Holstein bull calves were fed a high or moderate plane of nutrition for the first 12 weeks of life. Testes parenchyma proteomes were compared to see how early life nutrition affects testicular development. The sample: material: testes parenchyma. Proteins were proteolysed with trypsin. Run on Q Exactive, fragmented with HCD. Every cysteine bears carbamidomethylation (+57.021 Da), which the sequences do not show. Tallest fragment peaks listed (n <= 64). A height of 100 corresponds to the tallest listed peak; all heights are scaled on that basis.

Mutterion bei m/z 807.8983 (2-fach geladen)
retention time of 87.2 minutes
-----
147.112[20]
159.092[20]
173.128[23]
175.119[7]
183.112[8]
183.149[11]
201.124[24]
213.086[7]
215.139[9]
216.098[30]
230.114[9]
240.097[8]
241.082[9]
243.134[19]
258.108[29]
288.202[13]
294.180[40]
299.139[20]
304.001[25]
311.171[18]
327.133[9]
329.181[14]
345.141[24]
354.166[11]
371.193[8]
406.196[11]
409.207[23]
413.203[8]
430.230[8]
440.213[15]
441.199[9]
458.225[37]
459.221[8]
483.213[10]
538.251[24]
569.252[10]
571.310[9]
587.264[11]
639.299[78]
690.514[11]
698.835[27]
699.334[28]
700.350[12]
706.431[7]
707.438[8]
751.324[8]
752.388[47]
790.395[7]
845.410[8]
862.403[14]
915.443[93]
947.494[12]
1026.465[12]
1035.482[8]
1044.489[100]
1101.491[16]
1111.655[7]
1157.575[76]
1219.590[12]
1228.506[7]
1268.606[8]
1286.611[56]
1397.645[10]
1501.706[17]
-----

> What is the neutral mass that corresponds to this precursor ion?
1613.782 Da. Working: subtract the proton mass 1.00728 from the m/z, then multiply by 2.

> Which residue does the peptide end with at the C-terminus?
The residue is lysine (K).

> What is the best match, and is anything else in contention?
- LSQELEYITEDFK (confidence 99%)

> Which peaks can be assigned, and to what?
147.112 -> y1; 294.180 -> y2; 409.207 -> y3; 538.251 -> y4; 639.299 -> y5; 752.388 -> y6; 915.443 -> y7; 1044.489 -> y8; 1157.575 -> y9; 1286.611 -> y10; 1501.706 -> y12; 201.124 -> b2; 329.181 -> b3; 458.225 -> b4; 571.310 -> b5; 700.350 -> b6; 1026.465 -> y8-H2O; 1268.606 -> y10-H2O; 1397.645 -> y11-NH3; 698.835 -> y11-H2O(2+); 699.334 -> y11-NH3(2+); 183.112 -> b2-H2O; 311.171 -> b3-H2O; 440.213 -> b4-H2O; 441.199 -> b4-NH3; 845.410 -> b7-H2O; 173.128 -> a2; 430.230 -> a4; 215.139 -> int IT; 216.098 -> int SQ; 230.114 -> int QE-CO; 240.097 -> int QE-H2O; 243.134 -> int EL; 258.108 -> int QE; 345.141 -> int SQE; 371.193 -> int QEL; 406.196 -> int LEY